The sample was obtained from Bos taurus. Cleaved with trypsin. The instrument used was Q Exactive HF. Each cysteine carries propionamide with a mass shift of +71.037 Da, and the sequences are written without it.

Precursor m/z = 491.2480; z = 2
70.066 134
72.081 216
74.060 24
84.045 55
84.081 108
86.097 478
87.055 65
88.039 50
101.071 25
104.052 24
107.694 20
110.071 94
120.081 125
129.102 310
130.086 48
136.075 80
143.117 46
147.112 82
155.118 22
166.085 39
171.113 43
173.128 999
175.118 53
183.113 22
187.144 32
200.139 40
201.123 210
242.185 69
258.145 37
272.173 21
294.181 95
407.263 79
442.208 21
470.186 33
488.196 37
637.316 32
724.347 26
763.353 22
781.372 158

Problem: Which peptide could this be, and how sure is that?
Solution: SLGSN(+0.98)DLKF (high)

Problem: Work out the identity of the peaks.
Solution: 166.085 = y1, 294.181 = y2, 407.263 = y3, 637.316 = y5, 724.347 = y6, 781.372 = y7, 201.123 = b2, 258.145 = b3, 763.353 = y7-H2O, 183.113 = b2-H2O, 173.128 = a2, 143.117 = int. LG-CO, 171.113 = int. LG, 242.185 = int. LK, 84.081 = immonium K-NH3, 86.097 = immonium L/I, 88.039 = immonium D, 120.081 = immonium F

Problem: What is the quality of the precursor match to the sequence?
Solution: The computed m/z is 491.2480; the error is therefore 0.0 ppm.

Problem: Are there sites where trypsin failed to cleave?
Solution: Yes; the enzyme missed 1, after K8.

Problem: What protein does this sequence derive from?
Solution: 3-hydroxyisobutyryl-CoA hydrolase, mitochondrial (HIBCH, Q2HJ73), residues 378 to 386.

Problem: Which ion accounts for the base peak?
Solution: mz=173.128; ion=a2; description=the first 2 residues (SL), charge 1+, minus CO